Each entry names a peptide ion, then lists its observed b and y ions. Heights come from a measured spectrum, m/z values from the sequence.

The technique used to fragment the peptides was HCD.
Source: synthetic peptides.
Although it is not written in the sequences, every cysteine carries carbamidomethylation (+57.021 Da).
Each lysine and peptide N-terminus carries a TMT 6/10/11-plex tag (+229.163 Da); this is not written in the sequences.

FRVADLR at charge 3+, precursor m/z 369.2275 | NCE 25
175.119 7 y1
267.173 7 b2++
288.203 67 y2
352.226 2 b4++
377.239 2 b1
403.230 4 y3
409.740 100 b5++
466.282 4 b6++
474.267 7 y4
573.336 3 y5

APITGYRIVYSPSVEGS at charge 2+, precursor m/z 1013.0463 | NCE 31
106.050 2 y1
292.114 2 y3
301.207 100 b1
391.182 2 y4
398.260 3 b2
511.344 7 b3
551.335 1 b8++
575.267 15 y6
600.869 3 b9++
612.392 5 b4
662.299 5 y7
669.413 2 b5
682.400 4 b10++
725.916 6 b11++
817.959 8 b13++
825.362 1 y8
832.477 1 b6
867.493 9 b14++
932.014 20 b15++
960.525 6 b16++
988.578 1 b7
1200.730 1 b9
1450.826 1 b11
1724.885 2 y16

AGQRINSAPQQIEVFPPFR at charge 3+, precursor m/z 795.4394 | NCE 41
120.081 39 imm(F)
175.119 68 y1
210.124 2 y3++
258.650 4 y4++
301.207 20 b1
321.698 22 b4++
322.187 9 y2
358.229 9 b2
378.240 3 b5++
419.240 24 y3
435.261 10 b6++
478.777 25 b7++
486.287 18 b3
514.296 53 b8++
516.293 100 y4
562.822 16 b9++
626.852 60 b10++
642.388 5 b4
663.361 36 y5
690.881 91 b11++
747.423 23 b12++
755.473 2 b5
762.430 33 y6
811.944 52 b13++
861.478 9 b14++
869.515 5 b6
891.472 36 y7
935.013 2 b15++
956.547 7 b7
1004.556 22 y8
1027.585 12 b8
1042.555 2 y18++
1105.600 4 b18++
1132.615 14 y9
1252.696 6 b10
1260.674 6 y10
1357.726 18 y11
1428.763 4 y12
1629.838 3 y14